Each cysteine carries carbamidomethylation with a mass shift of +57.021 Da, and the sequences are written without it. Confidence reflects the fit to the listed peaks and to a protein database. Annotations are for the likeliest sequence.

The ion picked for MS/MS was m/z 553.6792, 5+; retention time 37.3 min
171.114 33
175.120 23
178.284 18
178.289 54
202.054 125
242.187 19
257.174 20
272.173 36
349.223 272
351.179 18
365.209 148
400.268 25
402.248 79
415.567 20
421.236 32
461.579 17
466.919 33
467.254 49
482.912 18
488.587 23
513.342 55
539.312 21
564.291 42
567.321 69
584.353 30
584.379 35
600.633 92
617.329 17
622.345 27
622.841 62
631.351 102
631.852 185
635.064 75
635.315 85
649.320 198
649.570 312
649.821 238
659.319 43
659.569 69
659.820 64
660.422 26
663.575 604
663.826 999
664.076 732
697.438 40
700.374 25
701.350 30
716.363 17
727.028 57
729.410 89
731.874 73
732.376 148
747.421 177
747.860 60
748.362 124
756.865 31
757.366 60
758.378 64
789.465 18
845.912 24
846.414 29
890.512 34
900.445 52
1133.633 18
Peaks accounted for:
600.633,y14+++
727.028,y17+++
900.445,y14++
564.291,y4
171.114,b2
701.350,y5
846.414,y20+++
175.120,y1
351.179,y5++
Sequences that fit: {"LGGPNFHEIPINRPTCPYHNFQR": 0.90}
Molecular formula: C124H182N38O33S
Calculated monoisotopic mass: 2763.3452 Da
Matched intensity: 6%
Protein: Catalase HPII (katE, P21179)
Residues: 423-445
Measured neutral mass: 2763.360 Da
Order taken from the database: L1-G2, P4-F6, H7-I9, P10-Y18, N20-Q22

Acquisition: The sample was obtained from Escherichia coli. The sample: fraction: peptide SEC fraction 8. The sample was digested using trypsin. Instrument: Orbitrap Fusion Lumos, HCD.